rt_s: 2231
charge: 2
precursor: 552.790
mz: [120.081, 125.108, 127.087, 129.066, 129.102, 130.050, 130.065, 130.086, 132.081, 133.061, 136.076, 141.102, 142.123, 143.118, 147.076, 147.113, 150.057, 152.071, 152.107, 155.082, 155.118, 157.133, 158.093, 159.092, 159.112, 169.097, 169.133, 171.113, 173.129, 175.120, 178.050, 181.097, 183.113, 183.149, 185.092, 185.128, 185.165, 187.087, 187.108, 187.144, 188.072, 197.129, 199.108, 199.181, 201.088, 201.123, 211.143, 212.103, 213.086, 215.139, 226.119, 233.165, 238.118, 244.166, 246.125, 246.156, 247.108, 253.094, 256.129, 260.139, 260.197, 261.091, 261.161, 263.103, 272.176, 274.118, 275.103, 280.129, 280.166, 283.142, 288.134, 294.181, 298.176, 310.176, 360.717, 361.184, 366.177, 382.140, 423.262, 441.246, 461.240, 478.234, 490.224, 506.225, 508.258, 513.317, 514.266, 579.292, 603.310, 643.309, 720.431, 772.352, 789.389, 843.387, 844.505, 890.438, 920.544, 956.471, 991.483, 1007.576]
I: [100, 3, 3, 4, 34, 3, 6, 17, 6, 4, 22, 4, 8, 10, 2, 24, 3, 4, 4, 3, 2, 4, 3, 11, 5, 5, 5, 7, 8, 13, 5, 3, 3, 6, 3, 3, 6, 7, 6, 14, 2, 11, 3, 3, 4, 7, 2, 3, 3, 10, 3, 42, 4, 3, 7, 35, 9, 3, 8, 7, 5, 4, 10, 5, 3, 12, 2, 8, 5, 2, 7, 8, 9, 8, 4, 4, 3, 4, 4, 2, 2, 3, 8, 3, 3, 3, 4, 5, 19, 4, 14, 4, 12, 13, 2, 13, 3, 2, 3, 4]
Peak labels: y1 (175.120), y2 (246.156), y3 (361.184), y4 (490.224), y5 (603.310), y6 (789.389), y7 (890.438), y8 (991.483), b2 (215.139), y1-NH3 (158.093), b2-H2O (197.129), b3-H2O (298.176), a2 (187.144), immonium W (159.092)
ID: LTTWLEDAR 0.99
Modified residues: none
Calculated mass: 1103.5611 Da
Matched intensity: 21%
Protein match: Ras-related protein Rab-2A (Rab2a, P53994)
Position in protein: 97-105
Protein's organism: Mus musculus

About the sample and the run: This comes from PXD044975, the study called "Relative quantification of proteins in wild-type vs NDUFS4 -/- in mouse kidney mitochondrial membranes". The sample comes from Mus musculus. Sample conditions: material: kidney mitochondrial membranes; genotype: wild type; health: healthy; time: age 4-5 weeks. Proteolytic enzyme: trypsin. The spectra come from Q Exactive HF, and fragmentation was by HCD.